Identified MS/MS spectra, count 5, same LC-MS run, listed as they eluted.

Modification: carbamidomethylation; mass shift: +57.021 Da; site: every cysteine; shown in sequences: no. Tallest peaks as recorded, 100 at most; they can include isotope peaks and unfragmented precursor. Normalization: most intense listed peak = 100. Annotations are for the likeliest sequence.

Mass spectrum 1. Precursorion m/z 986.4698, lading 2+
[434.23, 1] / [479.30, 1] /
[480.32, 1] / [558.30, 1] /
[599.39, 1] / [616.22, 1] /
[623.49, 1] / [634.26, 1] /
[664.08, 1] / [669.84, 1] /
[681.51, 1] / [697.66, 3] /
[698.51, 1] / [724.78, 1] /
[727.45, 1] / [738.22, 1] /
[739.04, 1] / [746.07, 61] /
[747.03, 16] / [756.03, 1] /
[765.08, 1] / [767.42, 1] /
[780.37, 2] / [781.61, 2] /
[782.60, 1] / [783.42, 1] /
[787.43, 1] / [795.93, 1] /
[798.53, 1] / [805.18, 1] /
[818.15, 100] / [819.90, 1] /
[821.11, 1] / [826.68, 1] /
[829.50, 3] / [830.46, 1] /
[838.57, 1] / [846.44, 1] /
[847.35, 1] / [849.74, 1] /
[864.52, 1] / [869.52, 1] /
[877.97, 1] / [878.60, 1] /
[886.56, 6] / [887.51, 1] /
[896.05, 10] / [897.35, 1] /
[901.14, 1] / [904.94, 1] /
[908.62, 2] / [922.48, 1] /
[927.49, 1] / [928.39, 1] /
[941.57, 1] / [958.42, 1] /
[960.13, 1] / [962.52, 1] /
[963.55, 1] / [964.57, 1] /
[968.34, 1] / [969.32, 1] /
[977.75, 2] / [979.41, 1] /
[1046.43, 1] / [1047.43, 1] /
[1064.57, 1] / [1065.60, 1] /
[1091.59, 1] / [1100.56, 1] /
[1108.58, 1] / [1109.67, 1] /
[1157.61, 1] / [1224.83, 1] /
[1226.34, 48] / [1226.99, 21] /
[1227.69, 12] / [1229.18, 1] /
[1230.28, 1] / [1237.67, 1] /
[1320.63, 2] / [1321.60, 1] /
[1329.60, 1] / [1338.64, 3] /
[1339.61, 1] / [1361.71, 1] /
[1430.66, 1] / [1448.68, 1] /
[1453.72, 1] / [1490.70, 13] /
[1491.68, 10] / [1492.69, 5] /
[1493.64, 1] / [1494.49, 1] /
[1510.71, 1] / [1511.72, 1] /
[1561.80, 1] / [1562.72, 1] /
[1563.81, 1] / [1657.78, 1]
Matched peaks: y_6 (780.37); y_11 (1338.64); y_15 2+ (886.56); b_16 2+ (896.05); y_11 isotope (1339.61)
Suggested sequence: TVNFGDTEEAKKQINDY
P(correct): 0.90
Mods: none

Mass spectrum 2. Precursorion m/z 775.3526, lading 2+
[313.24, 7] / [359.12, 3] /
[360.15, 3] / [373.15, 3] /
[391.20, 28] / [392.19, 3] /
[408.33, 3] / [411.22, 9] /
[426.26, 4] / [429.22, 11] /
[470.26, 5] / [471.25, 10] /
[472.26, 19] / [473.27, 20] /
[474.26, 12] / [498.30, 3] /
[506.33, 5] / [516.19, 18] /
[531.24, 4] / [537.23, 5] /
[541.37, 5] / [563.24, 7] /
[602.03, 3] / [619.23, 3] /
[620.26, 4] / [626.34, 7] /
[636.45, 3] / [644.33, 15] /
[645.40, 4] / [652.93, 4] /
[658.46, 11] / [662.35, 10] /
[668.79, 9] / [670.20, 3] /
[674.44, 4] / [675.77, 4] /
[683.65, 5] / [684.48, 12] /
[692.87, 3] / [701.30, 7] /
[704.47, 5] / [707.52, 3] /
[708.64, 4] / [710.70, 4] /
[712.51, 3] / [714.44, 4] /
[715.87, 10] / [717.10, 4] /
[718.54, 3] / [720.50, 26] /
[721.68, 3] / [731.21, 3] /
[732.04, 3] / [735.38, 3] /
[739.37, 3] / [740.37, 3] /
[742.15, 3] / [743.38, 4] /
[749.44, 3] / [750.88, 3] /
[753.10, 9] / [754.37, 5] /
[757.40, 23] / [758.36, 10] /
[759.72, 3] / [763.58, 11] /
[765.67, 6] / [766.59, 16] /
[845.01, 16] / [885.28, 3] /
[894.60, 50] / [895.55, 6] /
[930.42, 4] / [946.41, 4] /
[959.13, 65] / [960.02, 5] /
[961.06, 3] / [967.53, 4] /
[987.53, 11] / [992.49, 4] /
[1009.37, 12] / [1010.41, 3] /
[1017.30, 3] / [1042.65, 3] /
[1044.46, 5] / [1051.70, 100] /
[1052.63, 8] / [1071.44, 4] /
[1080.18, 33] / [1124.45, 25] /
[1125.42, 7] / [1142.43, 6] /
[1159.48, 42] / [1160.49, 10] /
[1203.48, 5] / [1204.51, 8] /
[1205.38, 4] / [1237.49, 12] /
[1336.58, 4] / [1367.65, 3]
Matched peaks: y_3 (391.20); y_4 (506.33); y_5 (620.26); y_6 (735.38); y_8 (1009.37); y_9 (1124.45); y_10 (1237.49); y_11 (1336.58); y_11 2+ (668.79); b_3 (313.24); b_4 (426.26); b_5 (541.37); b_6 (701.30); b_8 (930.42); b_9 (1044.46); b_10 (1159.48); b_4-H2O (408.33); b_10-NH3 (1142.43); b_12-NH3 (1367.65); precursor-H2O 2+ (766.59); y_3 isotope (392.19); y_8 isotope (1010.41); y_9 isotope (1125.42); b_10 isotope (1160.49)
Suggested sequence: VNVLDCNDNDPKF
P(correct): 0.99
Mods: only the fixed ones

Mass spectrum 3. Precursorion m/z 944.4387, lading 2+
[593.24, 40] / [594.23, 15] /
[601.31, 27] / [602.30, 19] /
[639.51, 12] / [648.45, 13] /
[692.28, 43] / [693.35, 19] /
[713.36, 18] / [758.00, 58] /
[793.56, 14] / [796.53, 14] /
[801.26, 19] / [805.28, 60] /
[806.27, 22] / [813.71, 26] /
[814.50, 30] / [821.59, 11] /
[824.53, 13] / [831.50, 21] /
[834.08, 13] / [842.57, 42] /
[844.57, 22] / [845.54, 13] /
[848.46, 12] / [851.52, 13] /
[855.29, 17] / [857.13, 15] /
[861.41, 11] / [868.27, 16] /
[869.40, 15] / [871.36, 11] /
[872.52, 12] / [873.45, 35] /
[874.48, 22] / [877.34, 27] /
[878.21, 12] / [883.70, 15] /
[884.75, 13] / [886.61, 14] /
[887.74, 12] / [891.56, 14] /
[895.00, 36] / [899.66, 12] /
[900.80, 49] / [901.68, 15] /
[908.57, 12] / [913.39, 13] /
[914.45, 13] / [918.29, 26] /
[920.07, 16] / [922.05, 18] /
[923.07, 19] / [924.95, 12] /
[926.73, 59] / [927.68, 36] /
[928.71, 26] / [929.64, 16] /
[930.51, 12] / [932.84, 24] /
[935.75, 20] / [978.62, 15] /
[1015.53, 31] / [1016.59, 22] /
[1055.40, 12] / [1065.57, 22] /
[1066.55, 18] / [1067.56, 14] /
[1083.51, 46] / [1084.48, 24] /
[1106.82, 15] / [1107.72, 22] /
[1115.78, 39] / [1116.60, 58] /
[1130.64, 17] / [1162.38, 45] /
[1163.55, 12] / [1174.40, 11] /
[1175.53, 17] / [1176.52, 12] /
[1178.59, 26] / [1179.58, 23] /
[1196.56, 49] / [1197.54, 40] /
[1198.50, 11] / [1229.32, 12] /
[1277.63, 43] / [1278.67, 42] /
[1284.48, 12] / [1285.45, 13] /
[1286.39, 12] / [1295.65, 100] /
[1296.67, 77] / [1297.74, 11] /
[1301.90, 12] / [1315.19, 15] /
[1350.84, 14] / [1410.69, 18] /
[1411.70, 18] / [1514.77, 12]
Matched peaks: y_5 (593.24); y_6 (692.28); y_7 (805.28); y_9 (1015.53); y_10 (1175.53); y_15 2+ (851.52); b_7 (713.36); b_8 (873.45); b_10 (1083.51); b_11 (1196.56); b_12 (1295.65); b_13 (1410.69); b_11-H2O (1178.59); b_12-H2O (1277.63); b_16 2+ or y_15-H2O 2+ (842.57); y_5 isotope (594.23); y_6 isotope (693.35); y_7 isotope (806.27); b_8 isotope (874.48); y_9 isotope (1016.59); b_10 isotope (1084.48); y_10 isotope (1176.52); b_11 isotope (1197.54); b_12-H2O isotope (1278.67); b_12 isotope (1296.67); b_13 isotope (1411.70)
Suggested sequence: EGAQNGRCPLLVDSEGW
P(correct): 0.99
Mods: only the fixed ones

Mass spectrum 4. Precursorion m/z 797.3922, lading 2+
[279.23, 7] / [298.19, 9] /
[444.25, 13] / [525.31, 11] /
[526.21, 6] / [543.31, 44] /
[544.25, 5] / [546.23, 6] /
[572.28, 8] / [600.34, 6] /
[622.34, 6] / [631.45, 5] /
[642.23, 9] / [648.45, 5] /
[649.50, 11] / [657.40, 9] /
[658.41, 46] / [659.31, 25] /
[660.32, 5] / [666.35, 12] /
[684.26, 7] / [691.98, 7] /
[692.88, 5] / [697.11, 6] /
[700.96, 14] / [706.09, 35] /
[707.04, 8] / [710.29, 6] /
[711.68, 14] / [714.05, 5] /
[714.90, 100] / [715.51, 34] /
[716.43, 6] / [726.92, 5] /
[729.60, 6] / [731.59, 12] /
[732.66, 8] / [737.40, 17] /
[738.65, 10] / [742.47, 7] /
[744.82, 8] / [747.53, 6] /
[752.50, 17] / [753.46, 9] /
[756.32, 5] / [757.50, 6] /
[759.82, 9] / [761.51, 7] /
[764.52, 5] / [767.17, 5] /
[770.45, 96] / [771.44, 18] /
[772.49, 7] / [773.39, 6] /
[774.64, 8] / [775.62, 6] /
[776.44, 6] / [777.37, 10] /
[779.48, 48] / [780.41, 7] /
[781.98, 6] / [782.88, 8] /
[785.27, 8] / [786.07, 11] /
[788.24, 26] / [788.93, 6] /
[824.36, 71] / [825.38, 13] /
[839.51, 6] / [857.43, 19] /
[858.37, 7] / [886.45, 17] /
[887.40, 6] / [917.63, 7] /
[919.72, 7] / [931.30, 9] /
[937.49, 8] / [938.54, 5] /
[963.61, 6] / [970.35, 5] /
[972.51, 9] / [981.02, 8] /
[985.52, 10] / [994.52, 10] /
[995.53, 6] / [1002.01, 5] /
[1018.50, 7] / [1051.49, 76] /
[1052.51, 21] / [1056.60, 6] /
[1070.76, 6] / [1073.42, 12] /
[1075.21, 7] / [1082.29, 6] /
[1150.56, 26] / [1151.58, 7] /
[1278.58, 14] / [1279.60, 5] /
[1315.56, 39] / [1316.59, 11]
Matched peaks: y_2 (279.23); y_5 (622.34); y_6 (737.40); y_7 (824.36); y_8 (937.49); y_9 (994.52); y_10 (1051.49); y_11 (1150.56); y_12 (1278.58); b_4 (444.25); b_5 (543.31); b_6 (600.34); b_7 (657.40); b_8 (770.45); b_9 (857.43); b_10 (972.51); b_11 (1073.42); b_13 (1315.56); b_3-H2O (298.19); b_5-H2O (525.31); b_9-H2O (839.51); a_6 (572.28); precursor-H2O 2+ (788.24); b_5 isotope (544.25); b_8 isotope (771.44); y_7 isotope (825.38); b_9 isotope (858.37); y_8 isotope (938.54); y_9 isotope (995.53); y_10 isotope (1052.51); y_11 isotope (1151.58); y_12 isotope (1279.60); b_13 isotope (1316.59)
Suggested sequence: DTVQVGGISDTNQIF
P(correct): 0.99
Mods: none

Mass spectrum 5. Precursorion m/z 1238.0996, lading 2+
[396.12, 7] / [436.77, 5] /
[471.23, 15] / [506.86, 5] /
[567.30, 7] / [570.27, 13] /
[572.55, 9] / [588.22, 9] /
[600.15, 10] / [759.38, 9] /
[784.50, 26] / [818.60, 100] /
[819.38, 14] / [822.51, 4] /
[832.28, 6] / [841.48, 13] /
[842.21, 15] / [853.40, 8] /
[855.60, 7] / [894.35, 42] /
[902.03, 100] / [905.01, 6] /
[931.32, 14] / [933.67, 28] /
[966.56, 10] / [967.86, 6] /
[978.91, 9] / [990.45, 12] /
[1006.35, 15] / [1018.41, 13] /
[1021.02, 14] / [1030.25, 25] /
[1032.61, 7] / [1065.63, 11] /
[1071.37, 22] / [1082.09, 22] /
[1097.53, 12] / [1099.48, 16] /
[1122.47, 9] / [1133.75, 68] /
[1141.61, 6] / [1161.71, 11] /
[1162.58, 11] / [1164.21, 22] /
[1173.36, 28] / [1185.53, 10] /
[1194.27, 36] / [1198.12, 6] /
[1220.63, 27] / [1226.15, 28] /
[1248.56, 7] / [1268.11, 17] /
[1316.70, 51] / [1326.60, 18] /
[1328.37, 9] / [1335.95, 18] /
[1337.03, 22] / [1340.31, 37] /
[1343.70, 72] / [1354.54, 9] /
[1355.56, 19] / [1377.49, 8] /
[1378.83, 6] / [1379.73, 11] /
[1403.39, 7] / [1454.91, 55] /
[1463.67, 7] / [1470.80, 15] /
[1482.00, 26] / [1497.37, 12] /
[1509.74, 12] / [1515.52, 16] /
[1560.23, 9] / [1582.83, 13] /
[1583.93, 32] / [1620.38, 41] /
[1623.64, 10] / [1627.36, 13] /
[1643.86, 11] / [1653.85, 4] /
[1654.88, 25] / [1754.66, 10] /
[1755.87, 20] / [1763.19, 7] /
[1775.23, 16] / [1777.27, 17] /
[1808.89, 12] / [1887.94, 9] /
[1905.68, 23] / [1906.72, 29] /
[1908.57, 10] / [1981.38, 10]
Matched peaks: y_7 (822.51); y_9 (1006.35); y_12 (1378.83); y_13 (1509.74); y_16 (1808.89); y_17 (1905.68); b_4 (471.23); b_5 (570.27); b_8 (853.40); b_9 (966.56); b_10 (1097.53); b_12 (1354.54); b_14 (1582.83); b_15 (1653.85); b_16 (1754.66); y_5-H2O (588.22); y_17-H2O (1887.94); y_17 isotope (1906.72)
Suggested sequence: VIEEVPGELMQEDLATDDVM[+15.9949]LL
P(correct): 0.90
Mods: oxidation on M20

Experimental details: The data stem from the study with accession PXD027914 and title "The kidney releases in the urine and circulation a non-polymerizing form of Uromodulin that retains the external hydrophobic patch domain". Organism(s): Homo sapiens. Conditions of this sample: method: Orbitrap Fusion Lumos, chymotrypsin digest, CID. Digestion was done with chymotrypsin. Fragmentation: CID. The fragment scans are low resolution (about ±0.5 m/z).